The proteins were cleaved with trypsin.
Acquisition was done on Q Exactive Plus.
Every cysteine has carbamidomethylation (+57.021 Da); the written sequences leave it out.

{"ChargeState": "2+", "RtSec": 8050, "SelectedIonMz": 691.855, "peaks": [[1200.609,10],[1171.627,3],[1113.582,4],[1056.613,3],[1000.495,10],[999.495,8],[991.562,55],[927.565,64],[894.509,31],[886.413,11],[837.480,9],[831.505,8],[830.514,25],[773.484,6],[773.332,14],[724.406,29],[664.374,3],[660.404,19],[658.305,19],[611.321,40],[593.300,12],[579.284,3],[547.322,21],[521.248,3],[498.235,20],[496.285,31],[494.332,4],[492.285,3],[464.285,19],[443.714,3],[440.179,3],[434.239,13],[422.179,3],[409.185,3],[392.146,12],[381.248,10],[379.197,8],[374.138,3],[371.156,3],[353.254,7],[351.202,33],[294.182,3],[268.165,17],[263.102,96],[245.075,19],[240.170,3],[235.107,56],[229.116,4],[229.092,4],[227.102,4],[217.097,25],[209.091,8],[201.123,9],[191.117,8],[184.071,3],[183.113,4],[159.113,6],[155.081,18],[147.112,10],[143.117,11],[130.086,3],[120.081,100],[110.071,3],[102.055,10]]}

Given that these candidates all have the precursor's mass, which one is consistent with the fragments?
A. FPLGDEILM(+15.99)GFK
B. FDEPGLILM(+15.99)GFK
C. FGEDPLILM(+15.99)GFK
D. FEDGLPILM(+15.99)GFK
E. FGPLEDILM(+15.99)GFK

Answer B: FDEPGLILM(+15.99)GFK.

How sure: 0.99
Labelled peaks:
102.06,Imm-E
120.08,Imm-F
130.09,y(1)-NH3
147.11,y(1)
155.08,int(PG)
209.09,int(EP-H2O)
227.10,int(EP)
235.11,a(2)
245.08,int(DE)
263.10,b(2)
268.17,int(PGL)
294.18,y(2)
351.20,y(3)
374.14,b(3)-H2O
381.25,int(PGLI)
392.15,b(3)
434.24,y(4)-CH4SO
464.29,y(9)-CH4SO²⁺
494.33,int(PGLIL)
496.29,y(9)²⁺
498.24,y(4)
547.32,y(5)-CH4SO
611.32,y(5)
660.40,y(6)-CH4SO
724.41,y(6)
830.51,y(8)-CH4SO
837.48,y(7)
894.51,y(8)
927.57,y(9)-CH4SO
991.56,y(9)
1056.61,y(10)-CH4SO
1171.63,y(11)-CH4SO